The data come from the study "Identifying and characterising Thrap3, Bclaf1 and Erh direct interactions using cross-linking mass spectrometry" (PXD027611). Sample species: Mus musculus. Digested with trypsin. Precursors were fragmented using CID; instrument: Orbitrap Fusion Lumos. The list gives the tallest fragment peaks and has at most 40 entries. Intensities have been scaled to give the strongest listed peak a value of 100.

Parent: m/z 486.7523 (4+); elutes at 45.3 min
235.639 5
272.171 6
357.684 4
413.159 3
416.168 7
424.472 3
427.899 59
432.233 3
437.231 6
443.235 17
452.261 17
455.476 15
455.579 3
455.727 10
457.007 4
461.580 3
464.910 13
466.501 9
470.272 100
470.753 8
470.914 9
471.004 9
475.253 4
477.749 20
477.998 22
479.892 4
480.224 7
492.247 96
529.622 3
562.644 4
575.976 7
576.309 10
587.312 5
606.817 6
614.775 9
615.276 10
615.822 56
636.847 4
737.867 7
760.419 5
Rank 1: IRPQRPFYDGPM(ox)PTPR - 75%; or something else - 25%
Measured neutral mass: 1942.980 Da
Labelled peaks:
235.639 5 y4^2+
272.171 6 y2
357.684 4 y6^2+
413.159 3 none
416.168 7 none
424.472 3 none
427.899 59 none
432.233 3 none
437.231 6 none
443.235 17 b11^3+
452.261 17 y4-18
455.476 15 none
455.579 3 none
455.727 10 none
457.007 4 none
461.580 3 none
464.910 13 none
466.501 9 none
470.272 100 y4
470.753 8 p-64^4+
470.914 9 none
471.004 9 p-64^4+ iso1
475.253 4 none
477.749 20 none
477.998 22 none
479.892 4 none
480.224 7 none
492.247 96 b12^3+
529.622 3 none
562.644 4 none
575.976 7 none
576.309 10 none
587.312 5 b9^2+
606.817 6 b10-18^2+
614.775 9 none
615.276 10 none
615.822 56 b10^2+
636.847 4 none
737.867 7 b12^2+
760.419 5 none